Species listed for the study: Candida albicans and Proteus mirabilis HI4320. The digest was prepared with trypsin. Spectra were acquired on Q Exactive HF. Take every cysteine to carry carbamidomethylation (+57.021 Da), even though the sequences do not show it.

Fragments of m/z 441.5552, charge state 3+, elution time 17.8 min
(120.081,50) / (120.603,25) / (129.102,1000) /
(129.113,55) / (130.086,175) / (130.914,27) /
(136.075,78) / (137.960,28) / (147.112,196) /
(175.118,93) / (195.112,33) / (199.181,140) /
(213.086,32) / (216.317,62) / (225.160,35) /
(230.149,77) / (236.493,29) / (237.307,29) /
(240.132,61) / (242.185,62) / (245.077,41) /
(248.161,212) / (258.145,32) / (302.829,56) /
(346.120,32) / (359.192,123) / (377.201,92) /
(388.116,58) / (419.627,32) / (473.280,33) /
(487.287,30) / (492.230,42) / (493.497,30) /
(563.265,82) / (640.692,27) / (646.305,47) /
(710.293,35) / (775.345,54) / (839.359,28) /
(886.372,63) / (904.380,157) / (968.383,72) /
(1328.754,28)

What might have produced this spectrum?
ILKEEM[Oxidation]ADETK 98%

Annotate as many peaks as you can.
147.112 y(1) | 248.161 y(2) | 377.201 y(3) | 492.230 y(4) | 563.265 y(5) | 710.293 y(6) | 968.383 y(8) | 129.102 y(1)-18 | 130.086 y(1)-17 | 230.149 y(2)-18 | 359.192 y(3)-18 | 646.305 y(6)-64 | 775.345 y(7)-64 | 199.181 a(2)

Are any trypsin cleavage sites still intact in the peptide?
1, on the C-terminal side of K3.

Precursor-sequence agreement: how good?
theoretical_mz=441.5551; error=+0.2 ppm.

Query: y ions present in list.
y1, y2, y3, y4, y5, y6 and y8.

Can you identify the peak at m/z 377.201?
For m/z 377.201, the assignment is y(3): the last 3 residues (ETK), charge 1+.